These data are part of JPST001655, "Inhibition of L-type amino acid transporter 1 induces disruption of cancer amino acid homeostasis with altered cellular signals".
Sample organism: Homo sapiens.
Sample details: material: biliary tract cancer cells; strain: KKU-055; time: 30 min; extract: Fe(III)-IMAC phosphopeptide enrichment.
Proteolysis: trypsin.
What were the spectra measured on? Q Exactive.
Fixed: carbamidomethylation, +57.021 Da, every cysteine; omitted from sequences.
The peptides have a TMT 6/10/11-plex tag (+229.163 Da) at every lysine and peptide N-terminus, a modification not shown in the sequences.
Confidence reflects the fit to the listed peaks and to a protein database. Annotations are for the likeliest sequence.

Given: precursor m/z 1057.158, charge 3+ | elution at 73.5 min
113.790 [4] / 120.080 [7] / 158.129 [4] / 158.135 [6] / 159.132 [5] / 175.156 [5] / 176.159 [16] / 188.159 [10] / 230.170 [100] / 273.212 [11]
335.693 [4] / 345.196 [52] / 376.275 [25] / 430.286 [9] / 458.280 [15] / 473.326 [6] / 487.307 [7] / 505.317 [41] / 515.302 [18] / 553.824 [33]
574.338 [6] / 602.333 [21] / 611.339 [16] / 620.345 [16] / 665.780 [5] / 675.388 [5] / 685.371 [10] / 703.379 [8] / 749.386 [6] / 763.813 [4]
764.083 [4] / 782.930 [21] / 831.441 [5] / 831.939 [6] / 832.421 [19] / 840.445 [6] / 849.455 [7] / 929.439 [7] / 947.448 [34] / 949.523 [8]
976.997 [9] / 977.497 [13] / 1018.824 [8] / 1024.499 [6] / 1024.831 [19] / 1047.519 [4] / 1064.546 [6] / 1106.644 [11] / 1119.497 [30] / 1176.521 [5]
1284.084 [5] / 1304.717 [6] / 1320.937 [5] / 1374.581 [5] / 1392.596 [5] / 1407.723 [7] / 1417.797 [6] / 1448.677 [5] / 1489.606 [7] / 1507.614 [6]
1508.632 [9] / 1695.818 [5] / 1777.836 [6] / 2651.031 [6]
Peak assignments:
y1: 376.275
y2: 505.317
y3: 620.345
y4: 749.386
y5: 1106.644
y5++: 553.824
y6++: 611.339
b1: 345.196
b2: 458.280
b3: 515.302
b4: 602.333
b5: 703.379
b6: 832.421
b7: 947.448
b9: 1119.497
b10: 1176.521
b12: 1392.596
b13: 1507.614
y7-H3PO4: 1304.717
y8-H3PO4: 1417.797
y9-H3PO4++: 782.930
y10-H3PO4++: 840.445
y13-H3PO4++: 976.997
b5-H2O: 685.371
b7-H2O: 929.439
b12-H2O: 1374.581
b13-H2O: 1489.606
b20-H3PO4++: 1284.084
a2: 430.286
a3: 487.307
a4: 574.338
a5: 675.388
precursor-H3PO4+++: 1024.499
imm(F): 120.080
intact tag: 230.170
y13-H3PO4++ iso1: 977.497
precursor-H3PO4+++ iso1: 1024.831
Rank 1: DLGSTEDGDGTDDFLT(ph)DKEDEK (prob. 99%)
Mods: phosphorylation on T16
Calculated mass: 3168.4480 Da
Share of listed intensity explained: 78%
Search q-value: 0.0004
Observed mass: 3168.452 Da